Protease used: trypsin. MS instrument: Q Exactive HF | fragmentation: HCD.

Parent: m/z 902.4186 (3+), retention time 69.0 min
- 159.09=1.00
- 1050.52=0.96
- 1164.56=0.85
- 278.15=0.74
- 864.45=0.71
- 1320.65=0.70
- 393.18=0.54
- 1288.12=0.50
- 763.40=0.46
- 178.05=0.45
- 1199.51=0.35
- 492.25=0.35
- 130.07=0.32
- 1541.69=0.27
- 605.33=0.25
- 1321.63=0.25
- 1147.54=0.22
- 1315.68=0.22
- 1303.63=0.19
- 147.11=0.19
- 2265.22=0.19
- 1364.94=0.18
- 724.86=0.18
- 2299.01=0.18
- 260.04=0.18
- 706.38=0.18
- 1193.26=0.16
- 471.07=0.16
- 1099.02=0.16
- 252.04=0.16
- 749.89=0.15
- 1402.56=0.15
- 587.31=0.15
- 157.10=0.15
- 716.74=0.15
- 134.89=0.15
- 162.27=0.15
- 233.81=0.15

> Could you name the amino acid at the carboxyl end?
It is lysine (K).

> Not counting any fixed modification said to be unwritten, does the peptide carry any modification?
Yes, it is modified: carbamidomethylation on C8.

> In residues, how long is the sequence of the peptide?
Number of residues: 24.

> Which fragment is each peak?
147.11 y1, 157.10 internal GV, 159.09 immonium W, 278.15 y2, 393.18 y3, 492.25 y4, 605.33 y5, 706.38 y6, 763.40 y7, 864.45 y8, 1050.52 y10, 1147.54 y11-NH3, 1164.56 y11, 1199.51 b10, 1303.63 y13-NH3, 1320.65 y13, 1541.69 b13

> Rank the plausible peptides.
AKHTQENC(+57.02)ETWGVNGETGTLVDMK - 99%

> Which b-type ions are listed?
b10 and b13.